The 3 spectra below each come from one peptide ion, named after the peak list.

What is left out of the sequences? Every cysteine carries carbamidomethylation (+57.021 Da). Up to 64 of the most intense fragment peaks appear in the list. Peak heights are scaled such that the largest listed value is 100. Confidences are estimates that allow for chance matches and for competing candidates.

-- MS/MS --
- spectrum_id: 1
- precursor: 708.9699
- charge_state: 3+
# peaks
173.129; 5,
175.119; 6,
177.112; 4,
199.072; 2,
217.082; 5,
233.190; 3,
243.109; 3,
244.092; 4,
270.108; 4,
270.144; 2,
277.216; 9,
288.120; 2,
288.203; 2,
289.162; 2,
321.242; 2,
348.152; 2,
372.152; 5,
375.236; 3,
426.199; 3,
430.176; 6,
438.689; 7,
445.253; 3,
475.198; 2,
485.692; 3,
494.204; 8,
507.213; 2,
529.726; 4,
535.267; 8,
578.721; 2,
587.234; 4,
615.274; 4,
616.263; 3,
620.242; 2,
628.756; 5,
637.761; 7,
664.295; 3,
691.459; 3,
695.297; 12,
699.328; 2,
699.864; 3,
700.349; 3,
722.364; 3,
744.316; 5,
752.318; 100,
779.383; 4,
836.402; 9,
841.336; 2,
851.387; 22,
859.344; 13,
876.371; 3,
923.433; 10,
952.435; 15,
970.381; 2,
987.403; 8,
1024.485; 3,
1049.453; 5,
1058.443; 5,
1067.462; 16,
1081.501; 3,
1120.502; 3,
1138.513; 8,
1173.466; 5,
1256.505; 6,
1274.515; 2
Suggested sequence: AGNEKDEDQADTVGCCSLR
Confidence: near certain, 99%
Alternatives: none
Bonds covered: 15 of 18
Precursor neutral mass: 2123.888 Da
Fragment ions:
175.119,y1
199.072,int(DT-H2O)
217.082,int(DT)
243.109,b3
244.092,int(NE)
270.108,int(ADT-H2O)
288.120,int(ADT)
288.203,y2
348.152,y5++
372.152,b4
375.236,y3
426.199,y7++
430.176,b8++
485.692,b9-NH3++
494.204,b9++
529.726,b10++
535.267,y4
578.721,b11-NH3++
587.234,b11++
615.274,b6
628.756,b12-H2O++
637.761,b12++
695.297,y5
744.316,b7
752.318,y6
841.336,b8-H2O
851.387,y7
859.344,b8
952.435,y8
970.381,b9-NH3
987.403,b9
1049.453,y9-H2O
1058.443,b10
1067.462,y9
1173.466,b11
1256.505,b12-H2O
1274.515,b12

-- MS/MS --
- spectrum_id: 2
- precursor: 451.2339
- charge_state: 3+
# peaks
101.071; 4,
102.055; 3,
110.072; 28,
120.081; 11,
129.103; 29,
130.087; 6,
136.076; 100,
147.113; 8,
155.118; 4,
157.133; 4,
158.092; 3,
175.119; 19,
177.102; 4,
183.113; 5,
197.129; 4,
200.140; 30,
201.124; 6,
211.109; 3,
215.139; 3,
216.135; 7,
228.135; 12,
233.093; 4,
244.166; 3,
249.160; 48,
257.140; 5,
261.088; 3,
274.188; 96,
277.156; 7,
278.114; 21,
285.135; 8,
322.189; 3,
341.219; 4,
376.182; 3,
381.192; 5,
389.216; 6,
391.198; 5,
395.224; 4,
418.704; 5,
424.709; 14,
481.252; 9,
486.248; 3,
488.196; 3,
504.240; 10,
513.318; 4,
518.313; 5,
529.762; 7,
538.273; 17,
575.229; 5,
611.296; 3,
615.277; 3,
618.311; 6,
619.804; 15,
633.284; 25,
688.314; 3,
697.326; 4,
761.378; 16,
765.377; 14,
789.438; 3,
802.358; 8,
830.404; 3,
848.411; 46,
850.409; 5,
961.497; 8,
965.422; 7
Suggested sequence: LYNLSKEDDVR
Confidence: near certain, 99%
Alternatives: none
Bonds covered: 10 of 10
Precursor neutral mass: 1350.680 Da
Fragment ions:
102.055,imm. E
136.076,imm. Y
158.092,y1-NH3
175.119,y1
183.113,int(LS-H2O)
200.140,int(NL-CO)
201.124,int(LS)
216.135,int(SK)
228.135,int(NL)
249.160,a2
274.188,y2
277.156,b2
278.114,int(YN)
381.192,y6++
389.216,y3
391.198,b3
424.709,y7++
481.252,y8++
488.196,int(KEDD)
504.240,y4
529.762,y9-NH3++
538.273,y9++
611.296,y10-NH3++
615.277,y5-H2O
619.804,y10++
633.284,y5
761.378,y6
830.404,y7-H2O
848.411,y7
961.497,y8

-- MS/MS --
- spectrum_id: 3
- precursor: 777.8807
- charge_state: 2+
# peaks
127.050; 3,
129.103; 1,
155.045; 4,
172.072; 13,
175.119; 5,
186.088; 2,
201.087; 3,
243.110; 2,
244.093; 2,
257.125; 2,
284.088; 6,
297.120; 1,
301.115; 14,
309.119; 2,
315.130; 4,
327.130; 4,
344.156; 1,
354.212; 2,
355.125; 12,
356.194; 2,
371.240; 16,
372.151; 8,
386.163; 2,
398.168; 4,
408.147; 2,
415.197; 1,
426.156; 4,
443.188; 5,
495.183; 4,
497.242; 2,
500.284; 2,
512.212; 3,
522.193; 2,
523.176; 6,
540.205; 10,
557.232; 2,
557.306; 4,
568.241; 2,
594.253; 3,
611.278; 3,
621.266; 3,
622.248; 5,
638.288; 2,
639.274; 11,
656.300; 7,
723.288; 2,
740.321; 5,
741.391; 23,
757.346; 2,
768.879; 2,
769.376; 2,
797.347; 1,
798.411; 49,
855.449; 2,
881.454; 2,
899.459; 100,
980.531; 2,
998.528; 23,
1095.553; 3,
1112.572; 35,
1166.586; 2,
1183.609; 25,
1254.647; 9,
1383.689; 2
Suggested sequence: GNEAANVTGPSGEPVR
Confidence: near certain, 99%
Alternatives: none
Bonds covered: 12 of 15
Precursor neutral mass: 1553.747 Da
Fragment ions:
155.045,b2-NH3
172.072,b2
175.119,y1
186.088,int(AN)
201.087,int(EA)
244.093,int(NE)
257.125,int(AAN)
284.088,b3-NH3
297.120,int(NEA-H2O)
301.115,b3
315.130,int(NEA)
344.156,a4
354.212,y3-NH3
355.125,b4-NH3
356.194,int(AANV)
371.240,y3
372.151,b4
415.197,a5
443.188,b5
500.284,y4
540.205,b6-NH3
557.232,b6
557.306,y5
638.288,b7-H2O
639.274,b7-NH3
656.300,b7
740.321,b8-NH3
741.391,y7
757.346,b8
768.879,prec-H2O++
769.376,prec-H2O++ iso1
797.347,b9-NH3
798.411,y8
881.454,y9-H2O
899.459,y9
998.528,y10
1095.553,y11-NH3
1112.572,y11
1166.586,y12-NH3
1183.609,y12
1254.647,y13
1383.689,y14

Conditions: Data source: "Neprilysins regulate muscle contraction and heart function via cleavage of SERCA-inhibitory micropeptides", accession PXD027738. The specimen is from Drosophila melanogaster. Experimental condition: material: third instar larvae; genotype: mef2-Gal4 > UAS-Nep4A::roGFP (muscle overexpression of GFP-tagged Nep4); treatment: bait: Nep4A::roGFP; extract: anti-GFP pull-down, on-bead tryptic digest. Protein cleavage by trypsin. These spectra were measured on Q Exactive.